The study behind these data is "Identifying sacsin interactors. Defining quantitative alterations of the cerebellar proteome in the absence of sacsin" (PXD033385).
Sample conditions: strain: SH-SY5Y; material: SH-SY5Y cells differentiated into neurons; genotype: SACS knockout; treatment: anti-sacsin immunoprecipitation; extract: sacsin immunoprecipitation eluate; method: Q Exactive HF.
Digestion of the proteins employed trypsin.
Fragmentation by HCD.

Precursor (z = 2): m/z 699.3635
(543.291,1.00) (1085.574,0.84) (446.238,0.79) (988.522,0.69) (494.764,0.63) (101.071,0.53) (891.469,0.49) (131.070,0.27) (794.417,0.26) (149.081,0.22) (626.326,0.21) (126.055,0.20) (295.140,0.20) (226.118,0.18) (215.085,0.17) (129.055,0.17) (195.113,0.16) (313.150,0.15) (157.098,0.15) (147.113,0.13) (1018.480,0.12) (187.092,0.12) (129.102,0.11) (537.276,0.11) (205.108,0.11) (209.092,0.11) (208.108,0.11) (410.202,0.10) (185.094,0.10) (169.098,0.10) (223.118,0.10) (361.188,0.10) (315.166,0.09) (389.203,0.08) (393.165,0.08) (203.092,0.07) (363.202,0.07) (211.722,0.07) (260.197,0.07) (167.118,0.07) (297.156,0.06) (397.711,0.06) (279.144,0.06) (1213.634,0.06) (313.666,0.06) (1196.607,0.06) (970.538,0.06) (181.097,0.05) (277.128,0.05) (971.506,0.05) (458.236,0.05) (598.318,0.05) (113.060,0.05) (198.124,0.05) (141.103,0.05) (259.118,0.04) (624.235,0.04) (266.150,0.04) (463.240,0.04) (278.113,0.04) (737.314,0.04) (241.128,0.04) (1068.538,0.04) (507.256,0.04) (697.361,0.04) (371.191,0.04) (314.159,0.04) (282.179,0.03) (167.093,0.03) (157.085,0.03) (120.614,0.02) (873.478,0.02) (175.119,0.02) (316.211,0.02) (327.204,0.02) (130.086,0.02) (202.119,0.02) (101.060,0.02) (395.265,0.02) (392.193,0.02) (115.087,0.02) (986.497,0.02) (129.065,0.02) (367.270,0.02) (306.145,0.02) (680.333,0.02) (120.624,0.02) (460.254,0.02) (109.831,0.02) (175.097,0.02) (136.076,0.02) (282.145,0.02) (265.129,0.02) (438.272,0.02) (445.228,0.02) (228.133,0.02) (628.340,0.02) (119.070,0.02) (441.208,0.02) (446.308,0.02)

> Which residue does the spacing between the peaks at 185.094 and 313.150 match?
Gap: 128.056 | Match: glutamine (Q) | Residue mass: 128.059

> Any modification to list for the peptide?
No, none.

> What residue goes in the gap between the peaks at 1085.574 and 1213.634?
Difference 128.060, in line with glutamine (Q) (residue mass 128.059).

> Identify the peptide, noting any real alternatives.
* SPQPPPPAPAPARD	99%

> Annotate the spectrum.
y3 at 361.19 | y4 at 458.24 | y6 at 626.33 | y7 at 697.36 | y8 at 794.42 | y8++ at 397.71 | y9 at 891.47 | y9++ at 446.24 | y10 at 988.52 | y10++ at 494.76 | y11 at 1085.57 | y11++ at 543.29 | y12 at 1213.63 | b2 at 185.09 | b3 at 313.15 | b4 at 410.20 | b5 at 507.26 | y4-NH3 at 441.21 | y7-NH3 at 680.33 | y8-NH3++ at 389.20 | y12-NH3 at 1196.61 | y12-H2O++ at 598.32 | b3-H2O at 295.14 | b4-H2O at 392.19 | a2 at 157.10 | int(PA-CO) at 141.10 | int(PP-CO) at 167.12 | int(PA) at 169.10 | int(PP) at 195.11 | int(PQ-CO) at 198.12 | int(PQ) at 226.12 | int(PPA) at 266.15 | int(PPPA) at 363.20 | int(PPPPA) at 460.25 | Q immonium at 101.07

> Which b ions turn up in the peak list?
b2, b3, b4 and b5.

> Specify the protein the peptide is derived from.
Neurosecretory protein VGF (VGF, O15240, Homo sapiens), residues 505 to 518.

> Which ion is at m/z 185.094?
The identity of the m/z 185.094 peak is b2: the first 2 residues (SP), charge 1+.